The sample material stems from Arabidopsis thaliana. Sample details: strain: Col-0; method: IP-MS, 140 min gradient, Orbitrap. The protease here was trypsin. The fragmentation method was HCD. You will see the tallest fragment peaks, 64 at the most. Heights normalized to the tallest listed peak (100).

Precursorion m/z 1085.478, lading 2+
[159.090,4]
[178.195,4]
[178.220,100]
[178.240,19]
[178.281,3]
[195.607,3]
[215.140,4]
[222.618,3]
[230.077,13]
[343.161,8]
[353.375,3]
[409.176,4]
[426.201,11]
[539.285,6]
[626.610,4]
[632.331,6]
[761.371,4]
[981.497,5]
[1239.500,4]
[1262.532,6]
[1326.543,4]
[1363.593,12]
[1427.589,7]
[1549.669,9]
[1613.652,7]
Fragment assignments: 230.08 is b2 | 1363.59 is y13-CH4SO | 426.20 is b4-H2O | 1549.67 is y14-CH4SO | 343.16 is b3 | 1613.65 is y14 | 1427.59 is y13 | 632.33 is y6 | 539.29 is b5-H2O | 1239.50 is y11 | 1326.54 is y12 | 761.37 is y7 | 159.09 is W immonium
Leading candidate: DNLTLWTSDM[+15.9949]TDEAGDEIK (probable, 90%)
PTMs: oxidation on M10; Calculated mass: 2168.9420 Da; Intensity explained: 38%; Bond coverage: 8 of 18; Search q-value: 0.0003; Measured neutral mass: 2168.941 Da; Residues whose order the peaks leave open: D1-N2, T4-L5, D9-D12, A14-K19